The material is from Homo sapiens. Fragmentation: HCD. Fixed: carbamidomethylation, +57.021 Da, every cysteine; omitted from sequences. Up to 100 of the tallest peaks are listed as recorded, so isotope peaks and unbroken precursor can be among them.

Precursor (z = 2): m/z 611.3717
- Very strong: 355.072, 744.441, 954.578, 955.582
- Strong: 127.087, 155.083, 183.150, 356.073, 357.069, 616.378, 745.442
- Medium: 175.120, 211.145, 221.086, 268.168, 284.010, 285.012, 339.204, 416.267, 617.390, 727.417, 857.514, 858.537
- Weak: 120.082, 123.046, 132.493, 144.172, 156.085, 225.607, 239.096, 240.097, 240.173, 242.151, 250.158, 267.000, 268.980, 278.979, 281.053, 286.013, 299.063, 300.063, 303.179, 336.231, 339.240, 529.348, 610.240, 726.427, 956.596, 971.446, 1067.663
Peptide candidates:
1) GPLPLQSLLQR 99%
Modified residues: none
Monoisotopic mass: 1220.7241 Da
Bonds covered: 8 of 10
Measured neutral mass: 1220.729 Da
Residues whose order the peaks leave open: G1-P2, P4-L5
Marked peaks:
127.087  a2
155.083  b2
156.085  b2 isotope
175.120  y1
183.150  int(PL-28)
211.145  int(PL)
240.173  a3
242.151  int(LQ)
250.158  b3-18
268.168  b3
303.179  y2
339.204  int(PLQ)
416.267  y3
529.348  y4
616.378  y5
726.427  y6-18
727.417  y6-17
744.441  y6
745.442  y6 isotope
954.578  y8
955.582  y8 isotope
1067.663  y9